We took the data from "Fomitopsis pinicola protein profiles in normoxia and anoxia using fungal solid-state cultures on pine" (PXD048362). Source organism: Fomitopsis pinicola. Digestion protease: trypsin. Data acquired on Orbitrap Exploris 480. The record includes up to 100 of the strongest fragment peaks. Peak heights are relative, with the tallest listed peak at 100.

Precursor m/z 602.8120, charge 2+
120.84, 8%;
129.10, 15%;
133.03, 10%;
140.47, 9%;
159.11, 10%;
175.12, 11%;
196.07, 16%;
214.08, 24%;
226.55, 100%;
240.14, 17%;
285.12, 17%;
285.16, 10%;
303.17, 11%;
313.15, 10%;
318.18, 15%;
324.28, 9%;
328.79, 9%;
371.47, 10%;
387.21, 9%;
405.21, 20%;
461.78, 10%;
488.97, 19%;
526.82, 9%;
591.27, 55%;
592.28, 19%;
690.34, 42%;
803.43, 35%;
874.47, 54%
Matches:
- GSSVALVGESGGGK: 0.90
Modified residues: none | Precursor mass error: -0.1 ppm | Cleavages seen: 6 of 13 | Measured neutral mass: 1203.609 Da | Residues whose order the peaks leave open: G1-V4, G8-E9, G11-K14
Assignments: 129.10: y1-H2O, 214.08: b3-H2O, 313.15: b4-H2O, 318.18: y4, 405.21: y5, 591.27: y7, 690.34: y8, 803.43: y9, 874.47: y10